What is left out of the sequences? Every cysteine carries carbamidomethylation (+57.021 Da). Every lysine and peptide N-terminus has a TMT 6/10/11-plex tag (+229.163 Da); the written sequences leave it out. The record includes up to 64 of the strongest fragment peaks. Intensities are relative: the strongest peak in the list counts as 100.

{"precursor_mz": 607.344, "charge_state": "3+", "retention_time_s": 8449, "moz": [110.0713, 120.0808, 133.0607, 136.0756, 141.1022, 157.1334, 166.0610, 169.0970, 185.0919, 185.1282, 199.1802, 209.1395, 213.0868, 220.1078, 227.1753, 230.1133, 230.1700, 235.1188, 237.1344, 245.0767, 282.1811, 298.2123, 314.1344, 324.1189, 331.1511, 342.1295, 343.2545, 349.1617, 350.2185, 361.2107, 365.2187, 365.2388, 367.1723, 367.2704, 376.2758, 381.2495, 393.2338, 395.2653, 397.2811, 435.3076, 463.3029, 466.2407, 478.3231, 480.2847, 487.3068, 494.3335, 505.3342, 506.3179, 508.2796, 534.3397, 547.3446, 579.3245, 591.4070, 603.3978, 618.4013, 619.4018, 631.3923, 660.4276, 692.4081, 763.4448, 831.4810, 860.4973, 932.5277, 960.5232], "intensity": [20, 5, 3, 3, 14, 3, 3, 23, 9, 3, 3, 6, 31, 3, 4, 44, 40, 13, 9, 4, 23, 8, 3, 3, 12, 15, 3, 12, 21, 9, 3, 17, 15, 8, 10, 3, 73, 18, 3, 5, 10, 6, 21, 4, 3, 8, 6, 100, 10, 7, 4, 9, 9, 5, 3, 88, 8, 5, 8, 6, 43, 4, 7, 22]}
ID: YILPDEPAIIVHPN - near certain, 99%
Modified residues: only the fixed ones
Protein match: Cell division cycle and apoptosis regulator protein 1 (CCAR1, A0A0B8RTV6)
Species: Sus scrofa
Measured neutral mass: 1819.010 Da
Ions assigned: b2 (506.3179) | b3 (619.4018) | b1 (393.2338) | y2 (230.1133) | b5 (831.4810) | tag ion (230.1700) | y2-NH3 (213.0868) | internal PAI (282.1811) | internal PA (169.0970) | b6 (960.5232) | internal IVH (350.2185) | a2 (478.3231) | imm H (110.0713) | internal PAII (395.2653) | a1 (365.2388) | internal PDE (342.1295) | y3 (367.1723) | internal PA-CO (141.1022) | internal HP (235.1188) | y3-H2O (349.1617) | internal IIVH (463.3029) | internal VH (237.1344) | y5 (579.3245) | a3 (591.4070) | internal PAIIV (494.3335) | y6 (692.4081) | internal PAIIVH (631.3923) | internal AII (298.2123) | a6 (932.5277) | y7 (763.4448) | y4 (466.2407) | internal VH-CO (209.1395) | internal IL (227.1753) | y8 (860.4973) | internal DE (245.0767) | internal AI-CO (157.1334) | internal PDE-H2O (324.1189) | internal IL-CO (199.1802) | imm Y (136.0756) | internal AIIV (397.2811) | internal AI (185.1282) | y1 (133.0607)

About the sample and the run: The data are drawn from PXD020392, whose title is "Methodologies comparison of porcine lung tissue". The sample material stems from Sus scrofa domesticus. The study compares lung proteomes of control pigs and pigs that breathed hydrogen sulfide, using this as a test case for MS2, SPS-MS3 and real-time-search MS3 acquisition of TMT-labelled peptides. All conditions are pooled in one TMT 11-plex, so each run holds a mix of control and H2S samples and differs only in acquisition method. Recorded for this sample: material: lung tissue; tmt mix: control and hydrogen sulfide inhalation lung samples; fraction: fraction 4. enzyme=trypsin. Note that the data were acquired on Orbitrap Fusion Lumos with HCD fragmentation.